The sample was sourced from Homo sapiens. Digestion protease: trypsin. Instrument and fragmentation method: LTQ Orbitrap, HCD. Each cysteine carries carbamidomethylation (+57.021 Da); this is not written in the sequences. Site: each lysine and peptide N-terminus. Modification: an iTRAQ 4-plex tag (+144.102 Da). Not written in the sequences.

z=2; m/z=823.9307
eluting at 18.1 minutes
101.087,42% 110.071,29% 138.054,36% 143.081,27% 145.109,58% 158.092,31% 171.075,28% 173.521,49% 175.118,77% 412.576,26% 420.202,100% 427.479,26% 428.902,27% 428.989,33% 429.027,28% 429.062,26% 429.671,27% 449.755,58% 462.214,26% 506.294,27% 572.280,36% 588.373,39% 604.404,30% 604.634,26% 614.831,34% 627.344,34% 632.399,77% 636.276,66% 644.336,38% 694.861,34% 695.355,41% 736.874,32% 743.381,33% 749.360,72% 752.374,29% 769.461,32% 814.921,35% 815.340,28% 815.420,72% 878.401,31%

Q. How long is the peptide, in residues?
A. The peptide has 11 residues.

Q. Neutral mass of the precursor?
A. 1645.847 Da, found by subtracting 1.00728 from the m/z and multiplying the difference by 2.

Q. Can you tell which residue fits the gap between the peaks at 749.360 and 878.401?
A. The two peaks differ by 129.041; this matches glutamate (E), residue mass 129.043.

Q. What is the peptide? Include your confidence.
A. NTKHEISEMNR (99%)

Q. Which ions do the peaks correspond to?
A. 175.12 -> y1, 420.20 -> y3, 636.28 -> y5, 749.36 -> y6, 878.40 -> y7, 644.34 -> y9(2+), 694.86 -> y10(2+), 632.40 -> b3, 769.46 -> b4, 449.76 -> b5(2+), 506.29 -> b6(2+), 736.87 -> b10(2+), 158.09 -> y1-17, 604.40 -> a3, 814.92 -> prec-18(2+), 815.42 -> prec-17(2+), 110.07 -> immonium H, 145.11 -> tag ion

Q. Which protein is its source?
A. Keratin, type II cytoskeletal 5 (KRT5, P13647), residues 381 to 391.

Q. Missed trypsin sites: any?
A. 1 altogether: after K3.